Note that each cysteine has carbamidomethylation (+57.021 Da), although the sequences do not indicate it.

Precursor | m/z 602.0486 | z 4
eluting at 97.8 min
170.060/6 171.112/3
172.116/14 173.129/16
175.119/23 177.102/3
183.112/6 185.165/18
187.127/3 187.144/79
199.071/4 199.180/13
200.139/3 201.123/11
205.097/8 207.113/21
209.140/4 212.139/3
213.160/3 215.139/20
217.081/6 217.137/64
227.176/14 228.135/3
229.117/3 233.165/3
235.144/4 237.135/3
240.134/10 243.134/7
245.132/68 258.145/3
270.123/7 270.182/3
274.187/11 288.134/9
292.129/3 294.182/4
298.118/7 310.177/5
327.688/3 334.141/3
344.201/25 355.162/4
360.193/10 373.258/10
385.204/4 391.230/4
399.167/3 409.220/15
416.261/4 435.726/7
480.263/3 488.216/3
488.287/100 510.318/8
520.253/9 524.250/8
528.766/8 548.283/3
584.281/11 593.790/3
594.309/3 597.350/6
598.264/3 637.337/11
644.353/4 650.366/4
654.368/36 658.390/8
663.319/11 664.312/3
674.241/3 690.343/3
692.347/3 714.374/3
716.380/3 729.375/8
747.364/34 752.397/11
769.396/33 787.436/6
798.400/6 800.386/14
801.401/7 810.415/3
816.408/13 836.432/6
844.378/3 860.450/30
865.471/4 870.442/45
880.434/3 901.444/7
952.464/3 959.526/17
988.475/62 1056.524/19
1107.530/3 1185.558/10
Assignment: VKLDGSESFGSIEWTDGSHVVR (99%)
Mods: none; Molecular formula: C105H161N29O36; Precursor error: -0.3 ppm; Matched intensity: 25%; Bonds covered: 13 of 21; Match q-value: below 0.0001; Source protein: Subtilisin-like protease SBT1.4 (LOC100796787, I1KHC9); Protein positions: 739-760; Organism: Glycine max; Observed mass: 2404.165 Da
Fragment ions: y1 at 175.12, internal-GSI-H2O at 240.13, internal-GSI at 258.15, y2 at 274.19, internal-SFG at 292.13, y6^2 at 327.69, y3 at 373.26, y7^2 at 385.20, y8^2 at 435.73, y4 at 510.32, y9-NH3^2 at 520.25, y9^2 at 528.77, y10-H2O^2 at 584.28, y5 at 597.35, y6-NH3 at 637.34, y6 at 654.37, b7 at 729.38, y7 at 769.40, b8-H2O at 798.40, b8 at 816.41, y8 at 870.44, y9 at 1056.52, b11 at 1107.53, y10 at 1185.56

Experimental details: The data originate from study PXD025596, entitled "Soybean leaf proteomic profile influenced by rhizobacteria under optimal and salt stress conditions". The sample was prepared from Glycine max. Conditions of this sample: material: leaf; setting: growth chamber, vermiculite; time: 28 days after planting. Peptides were produced with trypsin as the protease. The data come from Q Exactive HF.